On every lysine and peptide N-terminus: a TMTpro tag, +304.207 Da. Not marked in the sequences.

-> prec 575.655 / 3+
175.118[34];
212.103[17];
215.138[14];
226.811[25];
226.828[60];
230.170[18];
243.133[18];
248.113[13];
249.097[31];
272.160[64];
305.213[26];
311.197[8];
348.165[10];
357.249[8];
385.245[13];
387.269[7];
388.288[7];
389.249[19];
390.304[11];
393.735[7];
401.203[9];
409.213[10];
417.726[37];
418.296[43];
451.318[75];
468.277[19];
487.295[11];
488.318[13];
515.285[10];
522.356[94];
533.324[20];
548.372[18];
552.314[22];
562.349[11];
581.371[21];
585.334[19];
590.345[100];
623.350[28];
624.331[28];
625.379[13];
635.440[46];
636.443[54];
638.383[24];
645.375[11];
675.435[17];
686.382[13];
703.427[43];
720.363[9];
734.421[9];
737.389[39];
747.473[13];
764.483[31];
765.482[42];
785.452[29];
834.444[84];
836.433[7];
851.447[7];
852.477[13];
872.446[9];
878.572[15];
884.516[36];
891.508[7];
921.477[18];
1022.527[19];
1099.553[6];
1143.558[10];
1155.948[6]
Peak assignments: y1 +R (175.118), y3 +TL (389.249), y4 +Y (552.314), y5 +A (623.350), y6 +N (737.389), y7 +P (834.444), y7²⁺ (417.726), y8 +S (921.477), y9 +T (1022.527), b1 +I (418.296), b2 +N(deam) (533.324), b3 +G (590.345), b4 +I (703.427), b6 +TS (891.508), y6-NH3 (720.363), y7-NH3²⁺ (409.213), a1 (390.304), a3 (562.349), a4 (675.435), GIT internal (272.160), tag ion (305.213)
Possible sequences: {"IN(deam)GITSPNAYTLR": "99%"}
PTMs: deamidation on N2; Matched intensity: 41%; Protein's organism: Bdellovibrio bacteriovorus; Observed mass: 1723.943 Da

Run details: The protein sample was treated with trypsin for digestion. The instrument used was Orbitrap Fusion Lumos.